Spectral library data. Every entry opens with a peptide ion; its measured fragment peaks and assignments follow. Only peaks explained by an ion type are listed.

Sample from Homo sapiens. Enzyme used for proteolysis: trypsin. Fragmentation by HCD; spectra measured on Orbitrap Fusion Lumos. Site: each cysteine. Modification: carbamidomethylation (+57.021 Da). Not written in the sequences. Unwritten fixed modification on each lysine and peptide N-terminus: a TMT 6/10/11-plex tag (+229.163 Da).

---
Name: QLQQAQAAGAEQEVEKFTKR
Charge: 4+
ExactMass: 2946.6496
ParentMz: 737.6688
mz: [175.118, 200.103, 230.170, 308.701, 358.229, 471.313, 541.667, 569.380, 584.679, 599.372, 627.362, 651.036, 674.723, 683.435, 727.430, 739.450, 747.954, 798.464, 803.476, 811.991, 867.486, 868.000, 876.508, 912.020, 926.520, 931.518, 940.534, 967.548, 976.052, 997.574, 1011.571, 1066.600, 1067.094, 1075.596, 1111.116]
rel: [19, 16, 37, 9, 31, 57, 9, 16, 7, 74, 27, 22, 13, 13, 57, 7, 16, 46, 8, 12, 9, 9, 29, 23, 17, 16, 100, 10, 64, 7, 66, 7, 19, 27, 18]
annotation: ["y1", "int QA", "intact tag", "y3-NH3²⁺", "b1", "b2", "y9³⁺", "y5²⁺", "y10³⁺", "b3", "y12³⁺", "y13³⁺", "y14³⁺", "y7²⁺", "b4", "y8-NH3²⁺", "y8²⁺", "b5", "y9-NH3²⁺", "y9²⁺", "y10-H2O²⁺", "y10-NH3²⁺", "y10²⁺", "y11²⁺", "b6", "y12-H2O²⁺", "y12²⁺", "y13-NH3²⁺", "y13²⁺", "b7", "y14²⁺", "y15-H2O²⁺", "y15-NH3²⁺", "y15²⁺", "y16²⁺"]
ID confidence: high, 99%

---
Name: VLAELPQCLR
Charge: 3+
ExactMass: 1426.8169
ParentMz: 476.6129
mz: [158.093, 175.119, 198.124, 226.119, 230.170, 271.177, 288.203, 301.244, 328.664, 329.239, 337.177, 386.150, 414.328, 431.207, 442.323, 448.234, 485.365, 513.360, 558.280, 559.267, 576.293, 614.409, 642.403, 656.319, 673.345, 727.489, 755.486, 786.427]
rel: [2, 11, 2, 7, 20, 2, 3, 8, 7, 21, 24, 6, 2, 4, 30, 16, 4, 46, 2, 7, 30, 18, 100, 7, 83, 3, 8, 3]
annotation: ["y1-NH3", "y1", "int PQ-CO", "int PQ", "intact tag", "y2-NH3", "y2", "a1", "y5-NH3²⁺", "b1", "y5²⁺", "int PQC", "a2", "y3-NH3", "b2", "y3", "a3", "b3", "y4-H2O", "y4-NH3", "y4", "a4", "b4", "y5-NH3", "y5", "a5", "b5", "y6"]
ID confidence: high, 99%

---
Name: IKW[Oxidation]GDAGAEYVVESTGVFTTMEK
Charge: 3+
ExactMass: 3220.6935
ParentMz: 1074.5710
mz: [120.080, 136.075, 230.170, 350.762, 376.275, 505.319, 537.820, 636.357, 637.365, 700.511, 701.891, 737.406, 774.416, 783.421, 823.951, 832.956, 838.455, 882.492, 947.009, 985.521, 1141.614, 1458.732]
rel: [15, 20, 57, 13, 52, 32, 34, 16, 25, 30, 95, 27, 19, 100, 13, 56, 32, 24, 13, 50, 32, 14]
annotation: ["F immonium", "Y immonium", "intact tag", "b2²⁺", "y1", "y2", "b5²⁺", "y3", "b8²⁺", "b2", "b9²⁺", "y4", "b10-H2O²⁺", "b10²⁺", "b11-H2O²⁺", "b11²⁺", "y5", "b12²⁺", "b13²⁺", "y6", "y8", "y11"]
ID confidence: high, 99%

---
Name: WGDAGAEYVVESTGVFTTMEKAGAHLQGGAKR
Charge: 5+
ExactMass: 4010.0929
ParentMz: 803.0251
mz: [110.071, 120.080, 136.075, 175.119, 201.123, 229.119, 230.170, 588.301, 659.334, 671.713, 716.356, 754.424, 806.454, 826.507, 840.137, 869.146, 912.159, 916.434, 945.183, 956.549, 958.599, 1007.077, 1007.580, 1057.593, 1079.498, 1122.626, 1131.125, 1178.561, 1209.174]
rel: [9, 9, 56, 6, 6, 8, 14, 8, 5, 6, 21, 38, 45, 9, 19, 41, 44, 100, 30, 6, 6, 6, 8, 12, 55, 5, 21, 24, 8]
annotation: ["H immonium", "F immonium", "Y immonium", "y1", "int VE-CO", "int VE", "intact tag", "b3", "b4", "y15³⁺", "b5", "y17³⁺", "y19³⁺", "y12²⁺", "y20³⁺", "y21³⁺", "y22³⁺", "b7", "y23³⁺", "y14²⁺", "y7", "y15²⁺", "y15²⁺ 13C", "y16²⁺", "b8", "y17-NH3²⁺", "y17²⁺", "b9", "y19²⁺"]
ID confidence: high, 99%

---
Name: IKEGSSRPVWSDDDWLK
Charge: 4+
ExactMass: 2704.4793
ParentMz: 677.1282
mz: [159.091, 230.170, 376.277, 415.285, 489.361, 600.363, 601.006, 601.341, 608.874, 639.349, 672.625, 672.878, 673.127, 675.440, 698.423, 739.717, 788.429, 790.466, 901.005, 901.500, 905.497, 938.977, 958.523, 1007.522, 1016.033, 1107.557]
rel: [56, 88, 100, 10, 64, 23, 38, 47, 9, 40, 14, 22, 21, 47, 26, 11, 11, 26, 13, 16, 18, 20, 14, 16, 80, 9]
annotation: ["W immonium", "intact tag", "y1", "b3²⁺", "y2", "b7-NH3²⁺", "b12³⁺", "b12³⁺ 13C", "b7²⁺", "b13³⁺", "precursor-H2O⁴⁺", "precursor-NH3⁴⁺", "precursor-NH3⁴⁺ 13C", "y3", "b9-NH3²⁺", "b15³⁺", "y16³⁺", "y4", "b12²⁺", "b12²⁺ 13C", "y5", "y14²⁺", "b13²⁺", "b14-NH3²⁺", "b14²⁺", "y7"]
ID confidence: high, 99%